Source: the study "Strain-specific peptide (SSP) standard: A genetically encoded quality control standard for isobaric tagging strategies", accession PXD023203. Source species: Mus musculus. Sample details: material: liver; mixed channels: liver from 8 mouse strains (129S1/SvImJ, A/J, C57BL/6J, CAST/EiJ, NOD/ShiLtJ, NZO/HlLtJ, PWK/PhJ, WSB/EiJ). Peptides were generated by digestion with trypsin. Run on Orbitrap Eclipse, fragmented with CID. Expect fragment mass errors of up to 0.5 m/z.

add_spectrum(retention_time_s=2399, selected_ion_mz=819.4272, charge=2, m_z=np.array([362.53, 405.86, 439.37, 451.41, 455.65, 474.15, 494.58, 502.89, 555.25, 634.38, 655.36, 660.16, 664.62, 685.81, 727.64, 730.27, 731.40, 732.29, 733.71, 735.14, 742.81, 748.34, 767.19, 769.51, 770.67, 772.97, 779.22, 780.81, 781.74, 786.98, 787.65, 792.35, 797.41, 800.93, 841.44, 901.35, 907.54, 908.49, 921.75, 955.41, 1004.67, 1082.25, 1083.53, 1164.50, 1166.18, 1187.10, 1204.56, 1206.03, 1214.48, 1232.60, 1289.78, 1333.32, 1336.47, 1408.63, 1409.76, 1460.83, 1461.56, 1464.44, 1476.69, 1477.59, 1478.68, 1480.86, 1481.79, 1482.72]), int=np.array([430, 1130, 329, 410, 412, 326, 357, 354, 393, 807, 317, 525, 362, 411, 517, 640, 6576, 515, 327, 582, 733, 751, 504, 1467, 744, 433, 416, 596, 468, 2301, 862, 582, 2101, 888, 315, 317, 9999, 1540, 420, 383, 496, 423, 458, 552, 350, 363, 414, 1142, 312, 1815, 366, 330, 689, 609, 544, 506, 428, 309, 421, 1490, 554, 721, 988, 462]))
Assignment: (tmtpro)-TPLDPYSQEQR (fair, 80%)
Precursor neutral mass: 1636.840 Da
Peak identities:
405.86 y6(2+)
907.54 y7
1232.60 y10
731.40 b4
792.35 y6-H2O
1214.48 y10-H2O
732.29 b4 isotope
908.49 y7 isotope